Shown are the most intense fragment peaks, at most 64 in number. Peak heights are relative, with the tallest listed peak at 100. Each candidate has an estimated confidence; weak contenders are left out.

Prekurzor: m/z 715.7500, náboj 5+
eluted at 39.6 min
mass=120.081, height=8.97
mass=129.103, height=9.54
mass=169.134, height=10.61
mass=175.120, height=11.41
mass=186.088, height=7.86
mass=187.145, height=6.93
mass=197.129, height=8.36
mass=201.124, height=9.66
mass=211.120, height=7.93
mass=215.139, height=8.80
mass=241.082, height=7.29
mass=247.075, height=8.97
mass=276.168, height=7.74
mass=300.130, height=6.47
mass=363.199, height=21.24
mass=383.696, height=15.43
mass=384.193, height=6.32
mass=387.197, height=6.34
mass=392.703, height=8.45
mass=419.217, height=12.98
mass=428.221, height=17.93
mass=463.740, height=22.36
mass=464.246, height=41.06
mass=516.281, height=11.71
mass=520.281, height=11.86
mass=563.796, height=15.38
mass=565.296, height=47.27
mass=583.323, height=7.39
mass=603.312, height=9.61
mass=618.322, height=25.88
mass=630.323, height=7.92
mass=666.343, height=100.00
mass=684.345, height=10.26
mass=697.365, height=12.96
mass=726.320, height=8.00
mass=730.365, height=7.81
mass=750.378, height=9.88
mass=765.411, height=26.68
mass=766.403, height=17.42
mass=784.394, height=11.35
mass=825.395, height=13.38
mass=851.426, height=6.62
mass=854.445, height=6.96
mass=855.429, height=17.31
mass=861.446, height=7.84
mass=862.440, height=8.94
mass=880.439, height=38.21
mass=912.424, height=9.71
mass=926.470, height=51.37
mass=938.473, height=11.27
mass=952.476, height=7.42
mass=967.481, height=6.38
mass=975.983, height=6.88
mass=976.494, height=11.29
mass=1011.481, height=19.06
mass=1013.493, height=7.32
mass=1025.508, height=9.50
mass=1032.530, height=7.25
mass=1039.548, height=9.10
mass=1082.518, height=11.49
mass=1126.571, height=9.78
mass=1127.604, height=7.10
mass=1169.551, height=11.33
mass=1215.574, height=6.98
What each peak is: 169.134 -> internal PV-CO; 175.120 -> y1; 197.129 -> internal PV; 201.124 -> internal LS; 247.075 -> internal MD; 276.168 -> y2; 363.199 -> y3; 383.696 -> b7-H2O^2; 384.193 -> b7-NH3^2; 387.197 -> b3; 392.703 -> b7^2; 419.217 -> b8-H2O^2; 428.221 -> b8^2; 463.740 -> b9^2; 464.246 -> y4; 520.281 -> b10^2; 563.796 -> b11^2; 565.296 -> y5; 583.323 -> b5; 603.312 -> b12-H2O^2; 666.343 -> y6; 697.365 -> b6; 726.320 -> internal PNYDHV; 765.411 -> y7; 784.394 -> b7; 855.429 -> b8; 880.439 -> y8; 926.470 -> b9; 967.481 -> b18-NH3^2; 975.983 -> b18^2; 1011.481 -> y9; 1032.530 -> b19^2; 1039.548 -> b10; 1082.518 -> y10
Putative peptide: TERPVNSAALSPNYDHVVLGGGQ[Deamidated]EAMDVTTTSTR, 0.50; else TERPVNSAALSPNYDHVVLGGGQEAMDVTTTSTR as its M+1 isotope, 0.45
A deamidated peptide is hard to tell from a heavier isotope of the unmodified one.
Protein: Eukaryotic translation initiation factor 3 subunit I (EIF3I, Q13347)
Location: 228-261

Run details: This one is from Homo sapiens. The peptides result from digestion with trypsin. Fragmentation was done with HCD.